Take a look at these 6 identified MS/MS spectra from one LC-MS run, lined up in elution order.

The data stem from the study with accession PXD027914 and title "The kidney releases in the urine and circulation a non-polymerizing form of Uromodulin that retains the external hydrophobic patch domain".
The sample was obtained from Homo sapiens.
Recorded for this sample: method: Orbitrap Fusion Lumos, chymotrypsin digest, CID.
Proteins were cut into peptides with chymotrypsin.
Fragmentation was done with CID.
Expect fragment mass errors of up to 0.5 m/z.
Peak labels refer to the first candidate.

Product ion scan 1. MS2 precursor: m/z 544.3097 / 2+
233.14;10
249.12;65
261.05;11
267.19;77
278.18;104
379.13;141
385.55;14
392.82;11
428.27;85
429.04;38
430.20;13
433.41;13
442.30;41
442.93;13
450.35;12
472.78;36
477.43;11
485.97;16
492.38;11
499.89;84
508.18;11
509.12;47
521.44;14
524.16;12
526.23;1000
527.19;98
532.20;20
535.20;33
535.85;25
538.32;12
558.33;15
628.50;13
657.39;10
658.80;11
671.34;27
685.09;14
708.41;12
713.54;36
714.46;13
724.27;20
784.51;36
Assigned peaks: 671.34 [b6], 784.51 [b7 +L], 442.30 [b8(2+) +V], 499.89 [b9(2+) +D]
Best match: RDASKILVDA
How sure: high
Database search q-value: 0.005; Source protein: Renin receptor (ATP6AP2, O75787); Residues: 234-243; Precursor neutral mass: 1086.605 Da

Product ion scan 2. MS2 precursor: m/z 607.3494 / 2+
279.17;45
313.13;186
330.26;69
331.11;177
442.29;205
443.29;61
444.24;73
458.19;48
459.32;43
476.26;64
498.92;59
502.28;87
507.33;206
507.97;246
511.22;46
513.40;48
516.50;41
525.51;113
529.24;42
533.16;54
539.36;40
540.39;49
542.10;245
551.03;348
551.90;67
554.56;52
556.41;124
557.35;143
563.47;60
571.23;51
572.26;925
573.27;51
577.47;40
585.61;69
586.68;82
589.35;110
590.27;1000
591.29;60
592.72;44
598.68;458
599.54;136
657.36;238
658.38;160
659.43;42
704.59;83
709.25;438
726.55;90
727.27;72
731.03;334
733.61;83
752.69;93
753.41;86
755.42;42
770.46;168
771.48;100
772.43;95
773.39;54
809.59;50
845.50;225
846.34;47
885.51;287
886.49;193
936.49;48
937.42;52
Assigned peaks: 442.29 [y4], 556.41 [y5 +N], 657.36 [y6 +T], 770.46 [y7 +L], 885.51 [y8 +N(+0.98)], 507.33 [y9(2+) +K], 551.03 [y10(2+) +S], 444.24 [b4], 557.35 [b5 +L], 753.41 [y7-NH3], 540.39 [b5-NH3], 755.42 [b7-NH3], 598.68 [prec-H2O(2+)], 771.48 [y7 iso1], 886.49 [y8 iso1]
Best match: ISKN(+0.98)LTNPRGL
How sure: high
Competing matches: ISKNLTN(+0.98)PRGL (very low)
These differ only in where the modification sits.
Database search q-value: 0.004; Source protein: Low-density lipoprotein receptor-related protein 2 (LRP2, P98164); Residues: 1547-1557; Precursor neutral mass: 1212.684 Da

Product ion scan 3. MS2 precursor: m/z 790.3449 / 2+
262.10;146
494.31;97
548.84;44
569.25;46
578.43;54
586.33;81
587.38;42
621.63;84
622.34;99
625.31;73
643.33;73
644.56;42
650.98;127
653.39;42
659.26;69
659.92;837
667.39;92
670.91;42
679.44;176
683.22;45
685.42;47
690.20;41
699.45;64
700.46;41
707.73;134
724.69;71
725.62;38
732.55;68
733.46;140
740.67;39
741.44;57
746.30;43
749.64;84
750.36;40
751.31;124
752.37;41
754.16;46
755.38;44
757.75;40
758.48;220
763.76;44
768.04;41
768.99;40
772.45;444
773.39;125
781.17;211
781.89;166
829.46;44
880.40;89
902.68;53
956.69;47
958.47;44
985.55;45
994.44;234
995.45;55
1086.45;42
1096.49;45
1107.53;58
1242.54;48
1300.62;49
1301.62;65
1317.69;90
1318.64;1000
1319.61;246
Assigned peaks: 494.31 [y4], 622.34 [y5 +Q], 751.31 [y6 +E], 880.40 [y7 +E], 994.44 [y8 +N], 1107.53 [y9 +L], 1318.64 [y11 +PN], 659.92 [y11(2+)], 733.46 [y12(2+) +M(+15.99)], 262.10 [b2 +NM(+15.99)], 586.33 [b5 +PNL], 829.46 [b7 +NE], 958.47 [b8 +E], 1086.45 [b9 +Q], 1242.54 [b10 +R], 679.44 [b11(2+) +N(+0.98)], 1300.62 [y11-H2O], 1301.62 [y11-NH3], 650.98 [y11-H2O(2+)], 569.25 [b5-NH3], 683.22 [b6-NH3], 781.17 [prec-H2O(2+)], 587.38 [b5 iso1], 752.37 [y6 iso1], 995.45 [y8 iso1], 1319.61 [y11 iso1]
Best match: NM(+15.99)PNLNEEQRN(+0.98)GF
How sure: very high
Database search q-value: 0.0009; Source protein: Immunoglobulin G-binding protein A (spa, P38507); Precursor neutral mass: 1578.675 Da

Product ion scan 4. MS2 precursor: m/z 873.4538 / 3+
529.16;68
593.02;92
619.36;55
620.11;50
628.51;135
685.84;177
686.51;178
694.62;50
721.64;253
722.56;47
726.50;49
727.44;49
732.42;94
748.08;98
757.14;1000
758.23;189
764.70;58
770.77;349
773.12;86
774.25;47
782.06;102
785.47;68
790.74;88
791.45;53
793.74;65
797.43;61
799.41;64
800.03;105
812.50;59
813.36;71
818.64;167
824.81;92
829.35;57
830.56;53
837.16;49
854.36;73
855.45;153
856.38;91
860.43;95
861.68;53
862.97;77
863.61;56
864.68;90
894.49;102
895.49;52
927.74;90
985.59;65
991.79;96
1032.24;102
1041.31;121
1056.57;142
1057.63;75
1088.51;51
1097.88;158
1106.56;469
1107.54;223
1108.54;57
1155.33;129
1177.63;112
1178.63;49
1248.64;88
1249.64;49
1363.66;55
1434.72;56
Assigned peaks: 894.49 [y8], 1106.56 [y10 +PD], 1177.63 [y11 +A], 1248.64 [y12 +A], 1363.66 [y13 +D], 1434.72 [y14 +A], 782.06 [y15(2+) +K], 785.47 [b8], 985.59 [b10 +SL], 1056.57 [b11 +A], 593.02 [b12(2+) +K], 628.51 [b13(2+) +A], 685.84 [b14(2+) +D], 721.64 [b15(2+) +A], 757.14 [b16(2+) +A], 862.97 [b18(2+) +PD], 927.74 [b19(2+) +E], 991.79 [b20(2+) +K], 1041.31 [b21(2+) +V], 1097.88 [b22(2+) +L], 732.42 [b22(3+)], 1155.33 [b23(2+) +D], 770.77 [b23(3+)], 818.64 [b25(3+) +SG], 1088.51 [y10-H2O], 773.12 [y15-H2O(2+)], 855.45 [b9-NH3], 748.08 [b16-H2O(2+)], 1032.24 [b21-H2O(2+)], 856.38 [b9-NH3 iso1], 895.49 [y8 iso1], 1057.63 [b11 iso1], 1107.54 [y10 iso1], 1178.63 [y11 iso1], 1249.64 [y12 iso1]
Best match: KAAGSRDVSLAKADAAPDEKVLDSGF
How sure: very high
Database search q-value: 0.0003; Source protein: Polymeric immunoglobulin receptor (PIGR, P01833); Residues: 566-591; Precursor neutral mass: 2617.340 Da

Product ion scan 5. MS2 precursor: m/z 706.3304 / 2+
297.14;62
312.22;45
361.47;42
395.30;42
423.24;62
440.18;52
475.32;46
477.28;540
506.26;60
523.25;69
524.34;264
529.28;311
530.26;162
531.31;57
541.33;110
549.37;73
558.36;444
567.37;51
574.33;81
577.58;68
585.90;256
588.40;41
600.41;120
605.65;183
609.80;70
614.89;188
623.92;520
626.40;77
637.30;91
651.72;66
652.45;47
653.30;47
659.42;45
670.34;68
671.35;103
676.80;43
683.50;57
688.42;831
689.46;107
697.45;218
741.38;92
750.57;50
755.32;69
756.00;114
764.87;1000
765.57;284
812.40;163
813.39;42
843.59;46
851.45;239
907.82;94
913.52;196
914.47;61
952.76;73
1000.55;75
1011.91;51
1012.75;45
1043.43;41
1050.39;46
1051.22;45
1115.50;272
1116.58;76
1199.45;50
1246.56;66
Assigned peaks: 297.14 [y2 +MF], 671.35 [y6], 1043.43 [y10], 1199.45 [y11 +R], 626.40 [b6], 741.38 [b7 +N(+0.98)], 812.40 [b8 +A], 913.52 [b9 +T], 1000.55 [b10 +S], 1115.50 [b11 +D], 558.36 [b11(2+)], 1246.56 [b12 +M], 623.92 [b12(2+)], 600.41 [y11(2+) or y5], 697.45 [prec-H2O(2+)], 813.39 [b8 iso1], 1116.58 [b11 iso1]
Best match: VLREGAN(+0.98)ATSDMF
How sure: very high
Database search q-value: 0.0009; Source protein: FRAS1-related extracellular matrix protein 2 (FREM2, Q5SZK8); Residues: 1735-1747; Precursor neutral mass: 1410.646 Da

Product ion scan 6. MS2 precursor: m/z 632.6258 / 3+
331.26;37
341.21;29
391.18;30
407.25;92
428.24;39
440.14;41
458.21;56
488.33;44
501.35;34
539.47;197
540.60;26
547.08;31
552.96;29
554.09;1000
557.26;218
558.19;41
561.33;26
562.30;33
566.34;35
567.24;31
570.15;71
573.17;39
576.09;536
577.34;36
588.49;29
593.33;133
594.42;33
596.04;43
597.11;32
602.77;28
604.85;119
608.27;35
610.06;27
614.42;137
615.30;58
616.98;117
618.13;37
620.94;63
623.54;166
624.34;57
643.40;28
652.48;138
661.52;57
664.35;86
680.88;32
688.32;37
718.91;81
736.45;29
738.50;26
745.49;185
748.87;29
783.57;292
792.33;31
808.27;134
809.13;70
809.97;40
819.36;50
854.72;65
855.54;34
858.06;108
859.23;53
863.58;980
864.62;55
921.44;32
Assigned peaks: 407.25 [y3 +PKY], 593.33 [y5 +GE], 664.35 [y6 +A], 792.33 [y7 +Q], 921.44 [y8 +E], 539.47 [y9(2+) +R], 604.85 [y10(2+) +M], 718.91 [y12(2+) +DL], 783.57 [y13(2+) +E], 863.58 [y14(2+) +C(+57.02)], 576.09 [y14(3+)], 331.26 [b3 +GIC(+57.02)], 688.32 [b6 +EDL], 819.36 [b7 +M], 616.98 [b10(2+) +REQ], 745.49 [b13(2+) +AGE], 858.06 [b15(2+) +PK], 557.26 [b5-H2O], 652.48 [b11(2+) or y11-H2O(2+)], 558.19 [b5-H2O iso1], 594.42 [y5 iso1]
Best match: GIC(+57.02)EDLMREQAGEPKY
How sure: very high
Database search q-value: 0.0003; Source protein: Cubilin (CUBN, O60494); Residues: 228-243; Precursor neutral mass: 1894.856 Da